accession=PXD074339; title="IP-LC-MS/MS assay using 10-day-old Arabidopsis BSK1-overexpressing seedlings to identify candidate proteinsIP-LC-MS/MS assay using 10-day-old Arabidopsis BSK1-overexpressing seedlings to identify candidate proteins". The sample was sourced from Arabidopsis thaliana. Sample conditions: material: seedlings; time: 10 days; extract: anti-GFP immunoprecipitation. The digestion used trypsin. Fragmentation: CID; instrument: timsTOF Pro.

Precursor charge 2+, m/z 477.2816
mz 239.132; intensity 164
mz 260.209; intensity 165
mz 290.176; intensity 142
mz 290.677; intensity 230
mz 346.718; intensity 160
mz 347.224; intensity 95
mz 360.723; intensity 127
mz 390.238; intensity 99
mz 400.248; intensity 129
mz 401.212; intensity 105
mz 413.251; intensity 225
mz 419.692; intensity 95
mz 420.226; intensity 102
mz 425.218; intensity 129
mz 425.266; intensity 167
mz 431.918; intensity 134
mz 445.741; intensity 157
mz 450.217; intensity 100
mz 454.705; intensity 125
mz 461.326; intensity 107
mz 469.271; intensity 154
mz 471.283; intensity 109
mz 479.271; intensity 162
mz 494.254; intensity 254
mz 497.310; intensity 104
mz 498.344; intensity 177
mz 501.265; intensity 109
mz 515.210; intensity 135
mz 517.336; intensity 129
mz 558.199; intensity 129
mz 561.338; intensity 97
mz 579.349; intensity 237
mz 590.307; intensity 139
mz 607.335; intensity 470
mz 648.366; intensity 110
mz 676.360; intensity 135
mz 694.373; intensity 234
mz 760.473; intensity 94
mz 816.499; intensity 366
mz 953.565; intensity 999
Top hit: HGNKGIISK
ID confidence: 98%
Elemental formula: C41H72N14O12
Error: +3.4 ppm
Cleavages seen: 4 of 8
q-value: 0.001
Order not fixed by the main ion series: G2-K4, I7-K9
Fragment matches: 413.251 = internal NKGI; 494.254 = b5; 517.336 = y5; 590.307 = b6-NH3; 607.335 = b6; 816.499 = y8; 953.565 = parent